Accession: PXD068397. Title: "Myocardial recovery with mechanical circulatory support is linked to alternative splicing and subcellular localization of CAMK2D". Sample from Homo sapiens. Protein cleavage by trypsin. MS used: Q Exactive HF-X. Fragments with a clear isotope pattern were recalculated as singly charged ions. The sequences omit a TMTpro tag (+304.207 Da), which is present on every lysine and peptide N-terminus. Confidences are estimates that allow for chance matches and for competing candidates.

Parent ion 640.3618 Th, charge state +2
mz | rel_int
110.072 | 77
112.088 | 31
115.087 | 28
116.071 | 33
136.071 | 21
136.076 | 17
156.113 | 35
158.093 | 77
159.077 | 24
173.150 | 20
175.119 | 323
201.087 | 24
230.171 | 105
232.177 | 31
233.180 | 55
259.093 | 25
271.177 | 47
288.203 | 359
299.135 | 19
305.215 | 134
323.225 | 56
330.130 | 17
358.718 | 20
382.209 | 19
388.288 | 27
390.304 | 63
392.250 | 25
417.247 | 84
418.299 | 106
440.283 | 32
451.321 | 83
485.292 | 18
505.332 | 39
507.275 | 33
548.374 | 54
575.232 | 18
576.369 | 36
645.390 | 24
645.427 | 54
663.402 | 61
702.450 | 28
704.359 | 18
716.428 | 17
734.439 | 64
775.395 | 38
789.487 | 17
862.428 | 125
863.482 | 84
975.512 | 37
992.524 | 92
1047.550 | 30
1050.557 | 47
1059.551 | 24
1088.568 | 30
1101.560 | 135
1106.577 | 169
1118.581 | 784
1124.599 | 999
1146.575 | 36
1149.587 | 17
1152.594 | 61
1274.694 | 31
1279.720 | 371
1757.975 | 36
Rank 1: ISASAEELR
Match confidence: 99%
Mods: only the fixed ones
Share of listed intensity explained: 40%
Source protein: Apolipoprotein A-IV (APOA4, P06727)
Order taken from the database: none
Identified fragments:
* 112.088 = imm(R-NH3)
* 158.093 = y1-NH3
* 175.119 = y1
* 271.177 = y2-NH3
* 288.203 = y2
* 305.215 = whole tag
* 330.130 = internal AEE
* 390.304 = a1
* 417.247 = y3
* 418.299 = b1
* 505.332 = b2
* 548.374 = a3
* 576.369 = b3
* 645.390 = b4-H2O
* 663.402 = b4
* 704.359 = y6
* 716.428 = b5-H2O
* 734.439 = b5
* 775.395 = y7
* 862.428 = y8
* 863.482 = b6
* 992.524 = b7
* 1279.720 = prec